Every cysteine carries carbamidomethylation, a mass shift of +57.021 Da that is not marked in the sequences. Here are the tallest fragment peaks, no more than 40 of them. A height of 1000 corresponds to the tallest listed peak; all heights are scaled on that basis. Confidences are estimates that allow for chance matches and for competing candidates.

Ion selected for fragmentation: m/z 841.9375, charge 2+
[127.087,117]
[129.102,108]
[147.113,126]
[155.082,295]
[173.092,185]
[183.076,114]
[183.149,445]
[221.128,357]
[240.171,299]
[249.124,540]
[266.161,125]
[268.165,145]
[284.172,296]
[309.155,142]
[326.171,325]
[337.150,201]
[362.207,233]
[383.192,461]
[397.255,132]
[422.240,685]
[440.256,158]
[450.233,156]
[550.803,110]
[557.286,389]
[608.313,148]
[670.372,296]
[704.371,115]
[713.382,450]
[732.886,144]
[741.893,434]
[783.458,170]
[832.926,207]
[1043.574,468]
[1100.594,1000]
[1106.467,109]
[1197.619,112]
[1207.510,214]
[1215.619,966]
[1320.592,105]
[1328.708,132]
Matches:
  EAGPIDGPYLLCLHK: 0.90
Modifications: only the fixed ones; Calculated mass: 1681.8498 Da; Precursor error: +6.3 ppm; Matched intensity: 71%; Backbone bonds with an ion: 12 of 14; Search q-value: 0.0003; Protein match: Uncharacterized protein (PSYICH_LOCUS10083, A0A9P0D2S6); Protein positions: 66-80; Taxon: Psylliodes chrysocephalus; Precursor neutral mass: 1681.860 Da; Residues the ladder does not order: E1-A2, P8-Y9
Fragment ions: y9 at 1100.594; y10 at 1215.619; y8 at 1043.574; int(GPID) at 383.192; y12(2+) at 713.382; y13(2+) at 741.893; y4 at 557.286; int(PID) at 326.171; y2 at 284.172; y5 at 670.372; int(GP) at 155.082; precursor-18(2+) at 832.926; b4-18 at 337.150; a2 at 173.092; y6 at 783.458; b5-18 at 450.233; y10(2+) at 608.313; int(GPI) at 268.165; y13-18(2+) at 732.886; y3 at 397.255; y11 at 1328.708; y1 at 147.113; y2-18 at 266.161; int(GP-28) at 127.087; y12-18(2+) at 704.371; b2-18 at 183.076; y10-18 at 1197.619; y9(2+) at 550.803; y1-18 at 129.102

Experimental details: Taxon: Psylliodes chrysocephalus. The study asks whether the microRNA pathway regulates obligatory summer dormancy (aestivation) in the cabbage stem flea beetle. Female adults fed dsRNA against Dicer-1 and Drosha, or control dsRNA against GFP, were sampled before aestivation (5 days) and during aestivation (15 days), with controls also at 30 days. Whole-body proteomes were compared by label-free quantification. Experimental condition: material: whole body, adult females (pool of 4). The digestion used trypsin. Instrument = Q Exactive; fragmentation = HCD.